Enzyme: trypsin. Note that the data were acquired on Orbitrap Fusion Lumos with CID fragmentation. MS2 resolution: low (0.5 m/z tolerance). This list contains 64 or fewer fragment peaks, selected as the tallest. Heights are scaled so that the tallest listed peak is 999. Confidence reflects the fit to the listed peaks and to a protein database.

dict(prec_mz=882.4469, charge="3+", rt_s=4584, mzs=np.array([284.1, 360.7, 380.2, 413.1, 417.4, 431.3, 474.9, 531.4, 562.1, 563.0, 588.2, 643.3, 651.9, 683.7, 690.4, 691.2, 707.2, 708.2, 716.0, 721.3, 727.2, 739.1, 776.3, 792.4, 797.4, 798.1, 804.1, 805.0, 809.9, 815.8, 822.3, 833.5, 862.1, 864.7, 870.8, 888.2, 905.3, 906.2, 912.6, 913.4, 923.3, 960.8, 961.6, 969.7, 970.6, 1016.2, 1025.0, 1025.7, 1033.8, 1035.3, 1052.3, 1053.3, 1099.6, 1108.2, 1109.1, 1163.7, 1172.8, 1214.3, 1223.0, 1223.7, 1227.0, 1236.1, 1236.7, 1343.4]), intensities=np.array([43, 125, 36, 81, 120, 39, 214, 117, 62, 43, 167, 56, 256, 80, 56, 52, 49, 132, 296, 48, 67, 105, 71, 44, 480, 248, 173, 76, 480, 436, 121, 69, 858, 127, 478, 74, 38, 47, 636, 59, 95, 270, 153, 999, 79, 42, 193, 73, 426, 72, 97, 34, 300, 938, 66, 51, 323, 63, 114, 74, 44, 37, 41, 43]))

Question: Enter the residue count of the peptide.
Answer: Residue count: 19.

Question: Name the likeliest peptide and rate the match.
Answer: {"AETEC(+45.99)QNTEYQQLLDIK(+304.21)IR": "confident, 99%"}

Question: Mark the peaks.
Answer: y13(2+) at 969.7 | y15(2+) at 1108.2 | y11(2+) at 862.1 | y12(2+) at 912.6 | y10(2+) at 797.4 | y17(3+) at 815.8 | y14(2+) at 1033.8 | y16(2+) at 1172.8 | y9(2+) at 716.0 | y8(2+) at 651.9 | y5(2+) at 474.9 | y7(2+) at 588.2 | b6 at 708.2 | y3(2+) at 360.7 | b7 at 822.3 | y4(2+) at 417.4 | y6(2+) at 531.4 | y17(2+) at 1223.0 | y15(3+) at 739.1 | b9 at 1052.3 | b8 at 923.3 | b4-H2O at 413.1 | b9-NH3 at 1035.3 | y4 at 833.5 | y17-H2O(2+) at 1214.3 | b5-H2O at 562.1 | y16-H2O(2+) at 1163.7 | b8-NH3 at 906.2 | b11 at 1343.4 | b3-H2O at 284.1 | b4 at 431.3 | b8-H2O at 905.3 | b18(2+) at 1236.1 | b9 13C at 1053.3

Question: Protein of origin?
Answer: Keratin, type I cytoskeletal 10 (KRT10, P13645), residues 423 to 441.

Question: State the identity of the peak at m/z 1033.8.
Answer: m/z 1033.8 is identified as y14(2+), representing the last 14 residues (QNTEYQQLLDIKIR), charge 2+.